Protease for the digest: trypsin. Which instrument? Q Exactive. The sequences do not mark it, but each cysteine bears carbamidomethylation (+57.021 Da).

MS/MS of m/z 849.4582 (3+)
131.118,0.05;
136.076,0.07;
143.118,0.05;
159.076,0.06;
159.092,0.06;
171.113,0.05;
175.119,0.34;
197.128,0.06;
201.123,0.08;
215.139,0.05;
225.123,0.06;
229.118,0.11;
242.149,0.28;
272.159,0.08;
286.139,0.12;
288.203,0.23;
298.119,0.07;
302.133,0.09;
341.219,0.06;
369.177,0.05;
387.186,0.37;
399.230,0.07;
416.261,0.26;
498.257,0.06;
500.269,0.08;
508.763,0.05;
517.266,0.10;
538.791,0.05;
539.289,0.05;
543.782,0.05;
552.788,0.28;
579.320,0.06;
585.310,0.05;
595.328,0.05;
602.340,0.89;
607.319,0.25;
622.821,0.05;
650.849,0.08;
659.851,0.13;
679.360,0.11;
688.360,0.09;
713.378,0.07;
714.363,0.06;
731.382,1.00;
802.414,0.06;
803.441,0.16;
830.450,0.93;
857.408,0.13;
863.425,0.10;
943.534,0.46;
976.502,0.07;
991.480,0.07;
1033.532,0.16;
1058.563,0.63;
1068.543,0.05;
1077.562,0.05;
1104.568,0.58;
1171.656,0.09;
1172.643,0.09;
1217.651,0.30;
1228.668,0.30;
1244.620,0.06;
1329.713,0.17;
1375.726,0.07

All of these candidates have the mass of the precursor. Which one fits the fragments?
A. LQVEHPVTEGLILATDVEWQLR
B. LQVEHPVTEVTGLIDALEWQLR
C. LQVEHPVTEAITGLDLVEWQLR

The answer is C. A count of matched b and y ions gives 12 for A, 11 for B and 24 for C.

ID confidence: 99%
Labelled peaks: internal-GL-CO = 143.118, internal-TG = 159.076, immonium W = 159.092, internal-GL = 171.113, y1 = 175.119, internal-PV = 197.128, internal-VT = 201.123, internal-IT = 215.139, b2-NH3 = 225.123, internal-VE = 229.118, b2 = 242.149, internal-ITG = 272.159, internal-GLD = 286.139, y2 = 288.203, internal-TEA = 302.133, b3 = 341.219, internal-TGLD = 387.186, y3-NH3 = 399.230, y3 = 416.261, internal-PVTEA = 498.257, b9²⁺ = 517.266, b10-H2O²⁺ = 543.782, b10²⁺ = 552.788, a5 = 579.320, y4-NH3 = 585.310, y4 = 602.340, b5 = 607.319, b12-H2O²⁺ = 650.849, b12²⁺ = 659.851, b13-H2O²⁺ = 679.360, b13²⁺ = 688.360, y5-H2O = 713.378, y5-NH3 = 714.363, y5 = 731.382, b15²⁺ = 802.414, b7 = 803.441, y6 = 830.450, y7 = 943.534, b9 = 1033.532, y8 = 1058.563, b10 = 1104.568, y9 = 1171.656, y9 isotope = 1172.643, b11 = 1217.651, y10 = 1228.668, y11 = 1329.713, b13 = 1375.726